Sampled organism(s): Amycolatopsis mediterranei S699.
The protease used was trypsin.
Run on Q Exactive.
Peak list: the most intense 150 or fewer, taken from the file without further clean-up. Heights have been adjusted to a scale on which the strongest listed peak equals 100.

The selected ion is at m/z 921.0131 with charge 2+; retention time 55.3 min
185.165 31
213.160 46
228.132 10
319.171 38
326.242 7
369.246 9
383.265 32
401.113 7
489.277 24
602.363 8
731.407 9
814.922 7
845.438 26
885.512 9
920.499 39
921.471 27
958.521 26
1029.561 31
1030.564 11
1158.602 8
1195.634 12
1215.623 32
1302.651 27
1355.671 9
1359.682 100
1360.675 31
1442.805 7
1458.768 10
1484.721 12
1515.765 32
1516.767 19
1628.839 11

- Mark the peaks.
  319.171 = y3 | 489.277 = y5 | 602.363 = y6 | 731.407 = y7 | 845.438 = y8 | 958.521 = y9 | 1029.561 = y10 | 1158.602 = y11 | 1215.623 = y12 | 1302.651 = y13 | 1359.682 = y14 | 1458.768 = y15 | 1515.765 = y16 | 1628.839 = y17 | 814.922 = y17²⁺ | 213.160 = b2 | 326.242 = b3 | 383.265 = b4 | 185.165 = a2 | 228.132 = internal LN | 1030.564 = y10 M+1 | 1360.675 = y14 M+1 | 1516.767 = y16 M+1

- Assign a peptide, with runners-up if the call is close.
  VILGVGSGEALNEIAVSGR - 99%

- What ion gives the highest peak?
  The ion observed at m/z 1359.682 is y14. It represents the last 14 residues (GSGEALNEIAVSGR), charge 1+.

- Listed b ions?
  b2, b3 and b4.